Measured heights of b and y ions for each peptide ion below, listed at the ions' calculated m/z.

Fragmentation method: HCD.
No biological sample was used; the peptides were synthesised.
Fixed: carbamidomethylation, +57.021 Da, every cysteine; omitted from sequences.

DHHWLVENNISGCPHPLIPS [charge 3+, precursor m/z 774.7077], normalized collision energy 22
106.050 / 39 "y1"
203.103 / 999 "y2"
316.187 / 16 "y3"
380.721 / 13 "y7^2"
390.152 / 31 "b3"
394.696 / 24 "b6^2"
459.217 / 23 "b7^2"
516.238 / 61 "b8^2"
526.324 / 36 "y5"
532.763 / 27 "y10^2"
573.260 / 728 "b9^2"
576.231 / 21 "b4"
589.305 / 20 "y11^2"
629.802 / 424 "b10^2"
673.318 / 148 "b11^2"
689.315 / 49 "b5"
760.435 / 87 "y7"
767.870 / 36 "y14^2"
781.844 / 48 "b13^2"
788.384 / 81 "b6"
898.900 / 44 "b15^2"
917.426 / 46 "b7"
920.466 / 32 "y8"
977.487 / 122 "y9"
1003.968 / 62 "b17^2"
1031.469 / 30 "b8"
1060.510 / 776 "b18^2"
1064.519 / 400 "y10"
1145.512 / 55 "b9"
1177.603 / 28 "y11"

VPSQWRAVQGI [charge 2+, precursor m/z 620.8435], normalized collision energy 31
132.102 / 90 "y1"
189.123 / 158 "y2"
197.128 / 130 "b2"
284.160 / 31 "b3"
317.182 / 130 "y3"
412.219 / 38 "b4"
413.222 / 137 "b7^2"
416.250 / 14 "y4"
462.756 / 47 "b8^2"
526.785 / 108 "b9^2"
555.296 / 21 "b10^2"
571.309 / 860 "y10^2"
643.389 / 152 "y6"
754.399 / 23 "b6"
825.437 / 293 "b7"
829.468 / 367 "y7"
924.505 / 213 "b8"
957.526 / 301 "y8"
1044.558 / 999 "y9"
1052.564 / 92 "b9"
1109.585 / 52 "b10"
1141.611 / 349 "y10"

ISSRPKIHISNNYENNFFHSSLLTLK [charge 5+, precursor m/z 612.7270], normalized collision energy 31
147.113 / 126 "y1"
201.123 / 67 "b2"
237.668 / 5 "y4^2"
260.197 / 87 "y2"
361.245 / 105 "y3"
373.893 / 12 "b10^3"
411.907 / 22 "b11^3"
444.257 / 51 "b4"
449.771 / 74 "y8^2"
449.921 / 79 "b12^3"
460.277 / 101 "b8^2"
474.329 / 44 "y4"
504.276 / 21 "b13^3"
516.819 / 113 "b9^2"
523.306 / 68 "y9^2"
560.335 / 40 "b10^2"
571.626 / 7 "y14^3"
585.304 / 23 "b15^3"
587.413 / 13 "y5"
596.840 / 82 "y10^2"
617.357 / 275 "b11^2"
653.861 / 98 "y11^2"
669.404 / 18 "b6"
674.378 / 999 "b12^2"
710.883 / 291 "y12^2"
755.910 / 141 "b13^2"
761.477 / 116 "y7"
775.404 / 218 "y13^2"
782.488 / 23 "b7"
820.431 / 31 "b14^2"
856.936 / 31 "y14^2"
898.536 / 114 "y8"
919.547 / 24 "b8"
1045.604 / 61 "y9"
1192.672 / 12 "y10"

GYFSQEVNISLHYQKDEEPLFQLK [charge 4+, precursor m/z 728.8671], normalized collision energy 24
147.113 / 34 "y1"
221.092 / 413 "b2"
260.197 / 31 "y2"
368.160 / 245 "b3"
373.234 / 95 "y6^2"
388.255 / 18 "y3"
455.193 / 107 "b4"
535.324 / 38 "y4"
558.954 / 10 "y13^3"
583.251 / 25 "b5"
596.649 / 12 "y14^3"
623.838 / 33 "y10^2"
625.660 / 49 "y15^3"
663.354 / 42 "y16^3"
687.867 / 25 "y11^2"
701.369 / 140 "y17^3"
712.294 / 36 "b6"
734.392 / 291 "y18^3"
745.461 / 153 "y6"
769.398 / 72 "y12^2"
777.406 / 355 "y19^3"
793.381 / 28 "b20^3"
811.362 / 20 "b7"
820.092 / 324 "y20^3"
833.897 / 12 "b14^2"
837.928 / 87 "y13^2"
849.103 / 999 "y21^3"
874.503 / 22 "y7"
894.470 / 48 "y14^2"
898.125 / 570 "y22^3"
937.986 / 175 "y15^2"
994.528 / 64 "y16^2"
1003.546 / 27 "y8"
1051.549 / 185 "y17^2"
1084.500 / 12 "b18^2"
1101.084 / 115 "y18^2"
1118.573 / 26 "y9"
1165.605 / 136 "y19^2"
1229.634 / 13 "y20^2"
1246.668 / 13 "y10"

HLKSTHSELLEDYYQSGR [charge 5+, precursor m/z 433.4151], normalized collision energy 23
160.090 / 14 "y3^2"
175.119 / 34 "y1"
224.119 / 22 "y4^2"
232.140 / 77 "y2"
251.150 / 64 "b2"
305.651 / 42 "y5^2"
307.491 / 6 "b8^3"
319.172 / 451 "y3"
345.186 / 7 "b9^3"
352.696 / 7 "b6^2"
382.880 / 15 "b10^3"
387.182 / 5 "y6^2"
425.895 / 38 "b11^3"
447.231 / 518 "y4"
460.733 / 123 "b8^2"
464.237 / 125 "b12^3"
517.275 / 488 "b9^2"
573.817 / 317 "b10^2"
610.294 / 129 "y5"
638.338 / 147 "b11^2"
695.852 / 999 "b12^2"
704.384 / 6 "b6"
777.383 / 152 "b13^2"
888.385 / 8 "y7"
920.458 / 6 "b8"

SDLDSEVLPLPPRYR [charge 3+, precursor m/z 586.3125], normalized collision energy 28
175.119 / 55 "y1"
203.066 / 182 "b2"
316.150 / 94 "b3"
344.698 / 46 "y5^2"
431.177 / 76 "b4"
449.767 / 182 "y7^2"
494.283 / 24 "y3"
506.309 / 173 "y8^2"
518.209 / 17 "b5"
555.843 / 245 "y9^2"
620.364 / 211 "y10^2"
663.880 / 801 "y11^2"
688.389 / 30 "y5"
721.394 / 999 "y12^2"
777.936 / 413 "y13^2"
835.449 / 56 "y14^2"
898.526 / 56 "y7"

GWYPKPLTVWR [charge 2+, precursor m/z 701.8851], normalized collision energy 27
175.119 / 71 "y1"
244.108 / 632 "b2"
361.198 / 19 "y2"
386.229 / 64 "y6^2"
407.171 / 105 "b3"
450.277 / 90 "y7^2"
498.803 / 541 "y8^2"
504.224 / 18 "b4"
561.314 / 32 "y4"
580.335 / 553 "y9^2"
673.374 / 33 "y10^2"
771.451 / 803 "y6"
899.546 / 95 "y7"
996.599 / 999 "y8"
1042.572 / 20 "b9"
1159.662 / 85 "y9"
1228.651 / 17 "b10"

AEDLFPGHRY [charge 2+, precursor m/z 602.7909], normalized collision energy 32
182.081 / 124 "y1"
201.087 / 96 "b2"
315.161 / 62 "y5^2"
316.114 / 472 "b3"
338.182 / 32 "y2"
429.198 / 68 "b4"
532.263 / 42 "y4"
629.315 / 999 "y5"
776.384 / 234 "y6"
889.468 / 80 "y7"
1004.495 / 123 "y8"

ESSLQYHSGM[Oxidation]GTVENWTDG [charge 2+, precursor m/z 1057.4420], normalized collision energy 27
217.082 / 274 "b2"
292.114 / 364 "y3"
478.193 / 713 "y4"
845.379 / 635 "b7"
911.889 / 704 "b16^2"
1136.468 / 479 "b10"
1294.537 / 593 "b12"
1393.605 / 763 "b13"
1522.648 / 999 "b14"
1636.691 / 798 "b15"

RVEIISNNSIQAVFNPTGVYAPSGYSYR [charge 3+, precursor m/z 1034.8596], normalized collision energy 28
175.119 / 356 "y1"
507.272 / 261 "b9^2"
611.388 / 422 "b5"
663.362 / 612 "b12^2"
709.341 / 105 "y13^2"
829.384 / 999 "y7"
900.421 / 482 "y8"
926.505 / 103 "b8"
1013.537 / 309 "b9"
1063.484 / 769 "y9"
1126.621 / 266 "b10"
1162.553 / 245 "y10"
1219.574 / 277 "y11"
1229.640 / 126 "b23^2"
1320.622 / 162 "y12"
1325.717 / 175 "b12"
1417.675 / 706 "y13"
1424.786 / 166 "b13"
1531.718 / 199 "y14"
1571.854 / 103 "b14"
1685.897 / 162 "b15"

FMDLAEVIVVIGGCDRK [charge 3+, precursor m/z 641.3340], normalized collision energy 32
147.113 / 87 "y1"
279.116 / 239 "b2"
303.214 / 173 "y2"
346.661 / 48 "y6^2"
394.143 / 532 "b3"
403.203 / 97 "y7^2"
418.241 / 23 "y3"
452.737 / 62 "y8^2"
502.271 / 102 "y9^2"
558.813 / 145 "y10^2"
578.264 / 85 "b5"
578.271 / 85 "y4"
608.348 / 127 "y11^2"
635.293 / 221 "y5"
672.869 / 230 "y12^2"
692.314 / 999 "y6"
707.307 / 33 "b6"
708.387 / 383 "y13^2"
764.929 / 197 "y14^2"
805.398 / 796 "y7"
822.443 / 686 "y15^2"
887.963 / 163 "y16^2"
904.467 / 735 "y8"
919.459 / 86 "b8"
1003.535 / 631 "y9"
1018.528 / 55 "b9"
1116.619 / 452 "y10"
1117.596 / 405 "b10"
1215.688 / 107 "y11"
1344.723 / 68 "b13"
1344.730 / 68 "y12"
1415.767 / 24 "y13"

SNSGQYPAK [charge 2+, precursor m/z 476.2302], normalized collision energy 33
147.113 / 304 "y1"
202.082 / 379 "b2"
218.150 / 138 "y2"
289.114 / 38 "b3"
315.203 / 999 "y3"
346.136 / 40 "b4"
478.266 / 330 "y4"
606.325 / 62 "y5"
663.346 / 265 "y6"
750.378 / 551 "y7"
864.421 / 26 "y8"

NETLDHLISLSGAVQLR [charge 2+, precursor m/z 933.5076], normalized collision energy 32
175.119 / 245 "y1"
244.093 / 259 "b2"
288.203 / 61 "y2"
345.140 / 152 "b3"
416.262 / 84 "y3"
458.225 / 26 "b4"
515.330 / 68 "y4"
573.251 / 104 "b5"
586.367 / 38 "y5"
643.389 / 141 "y6"
647.385 / 202 "y12^2"
704.899 / 43 "y13^2"
710.310 / 404 "b6"
730.421 / 348 "y7"
761.441 / 26 "y14^2"
811.965 / 70 "y15^2"
823.394 / 441 "b7"
843.505 / 168 "y8"
930.537 / 999 "y9"
936.479 / 197 "b8"
1043.621 / 893 "y10"
1156.705 / 429 "y11"
1223.627 / 29 "b11"
1293.764 / 204 "y12"
1351.685 / 160 "b13"
1408.791 / 188 "y13"
1521.875 / 30 "y14"
1691.896 / 31 "b16"

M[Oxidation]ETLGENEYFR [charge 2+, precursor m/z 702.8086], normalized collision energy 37
175.119 / 280 "y1"
277.085 / 573 "b2"
322.187 / 127 "y2"
378.133 / 205 "b3"
485.251 / 235 "y3"
614.293 / 88 "y4"
728.336 / 332 "y5"
857.379 / 145 "y6"
914.400 / 999 "y7"
1027.484 / 498 "y8"
1128.532 / 423 "y9"
1257.575 / 76 "y10"